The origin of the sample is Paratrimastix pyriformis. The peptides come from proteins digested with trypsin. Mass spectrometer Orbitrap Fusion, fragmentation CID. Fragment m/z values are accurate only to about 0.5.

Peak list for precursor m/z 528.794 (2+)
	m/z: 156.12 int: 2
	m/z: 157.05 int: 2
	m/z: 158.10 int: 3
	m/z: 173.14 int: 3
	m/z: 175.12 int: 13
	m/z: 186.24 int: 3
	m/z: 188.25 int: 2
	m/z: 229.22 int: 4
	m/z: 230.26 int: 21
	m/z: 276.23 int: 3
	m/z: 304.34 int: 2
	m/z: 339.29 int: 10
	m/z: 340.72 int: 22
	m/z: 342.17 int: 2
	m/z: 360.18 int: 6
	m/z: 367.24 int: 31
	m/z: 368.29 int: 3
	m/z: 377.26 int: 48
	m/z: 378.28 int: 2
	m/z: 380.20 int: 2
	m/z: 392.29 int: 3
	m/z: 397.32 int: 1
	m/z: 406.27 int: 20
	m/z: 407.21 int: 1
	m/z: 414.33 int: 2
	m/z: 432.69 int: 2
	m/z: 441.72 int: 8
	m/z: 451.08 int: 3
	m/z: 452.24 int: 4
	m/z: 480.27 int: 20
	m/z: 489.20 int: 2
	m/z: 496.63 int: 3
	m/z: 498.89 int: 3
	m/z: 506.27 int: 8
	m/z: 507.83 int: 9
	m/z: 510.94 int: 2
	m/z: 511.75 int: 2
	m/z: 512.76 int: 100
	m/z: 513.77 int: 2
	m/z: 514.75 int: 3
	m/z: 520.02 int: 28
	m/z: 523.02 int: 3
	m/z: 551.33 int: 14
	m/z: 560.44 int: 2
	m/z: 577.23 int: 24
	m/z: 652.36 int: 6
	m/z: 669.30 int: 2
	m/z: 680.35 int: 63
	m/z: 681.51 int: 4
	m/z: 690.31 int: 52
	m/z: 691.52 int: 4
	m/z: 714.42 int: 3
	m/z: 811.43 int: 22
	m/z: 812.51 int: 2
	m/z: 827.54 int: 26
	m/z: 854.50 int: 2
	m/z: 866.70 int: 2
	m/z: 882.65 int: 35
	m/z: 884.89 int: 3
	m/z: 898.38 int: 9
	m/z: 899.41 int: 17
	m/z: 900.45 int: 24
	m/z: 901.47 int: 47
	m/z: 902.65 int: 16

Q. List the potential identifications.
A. [TMT6plex]-HLAAMER
Confidence: good
Other possibilities: none in contention

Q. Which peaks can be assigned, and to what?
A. {"y1-NH3": 158.10, "y1": 175.12, "a1": 339.29, "b1": 367.24, "b1 13C": 368.29, "b5^2+": 377.26, "b6^2+": 441.72, "a2": 452.24, "b2": 480.27, "y4": 506.27, "prec-H2O^2+": 520.02, "b3": 551.33, "y5": 577.23, "y6": 690.31, "a6": 854.50, "b6": 882.65}

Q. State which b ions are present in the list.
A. b1, b2, b3, b5 and b6.

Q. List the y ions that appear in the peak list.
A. y1, y4, y5 and y6.